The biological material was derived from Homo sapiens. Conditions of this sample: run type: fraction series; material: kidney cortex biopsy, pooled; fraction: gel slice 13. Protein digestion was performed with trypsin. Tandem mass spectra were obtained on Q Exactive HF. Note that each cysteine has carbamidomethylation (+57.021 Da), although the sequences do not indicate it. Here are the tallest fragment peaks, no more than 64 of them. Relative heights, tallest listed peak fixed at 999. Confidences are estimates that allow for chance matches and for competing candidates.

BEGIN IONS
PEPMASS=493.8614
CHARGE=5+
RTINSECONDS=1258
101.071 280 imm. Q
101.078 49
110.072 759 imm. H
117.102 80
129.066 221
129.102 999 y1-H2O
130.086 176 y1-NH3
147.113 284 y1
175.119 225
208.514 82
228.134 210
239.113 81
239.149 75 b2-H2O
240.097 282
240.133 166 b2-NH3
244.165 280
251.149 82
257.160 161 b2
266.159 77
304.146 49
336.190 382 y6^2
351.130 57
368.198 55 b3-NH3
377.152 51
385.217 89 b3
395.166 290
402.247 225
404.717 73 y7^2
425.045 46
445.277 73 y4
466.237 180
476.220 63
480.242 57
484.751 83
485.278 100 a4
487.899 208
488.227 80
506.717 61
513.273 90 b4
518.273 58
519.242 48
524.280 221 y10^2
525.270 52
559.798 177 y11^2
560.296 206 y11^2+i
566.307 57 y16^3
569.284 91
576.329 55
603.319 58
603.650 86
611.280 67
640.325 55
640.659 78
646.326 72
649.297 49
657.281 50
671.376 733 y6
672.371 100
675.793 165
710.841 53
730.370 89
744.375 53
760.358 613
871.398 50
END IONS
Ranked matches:
1. KQQQQQQQGHKAPAAHPEGQLK: fairly high
Elemental formula: C104H169N37O33
Theoretical neutral mass: 2464.2684 Da
Source protein: Nucleobindin-1 (NUCB1, Q02818)
Location: 400-421
Neutral mass: 2464.271 Da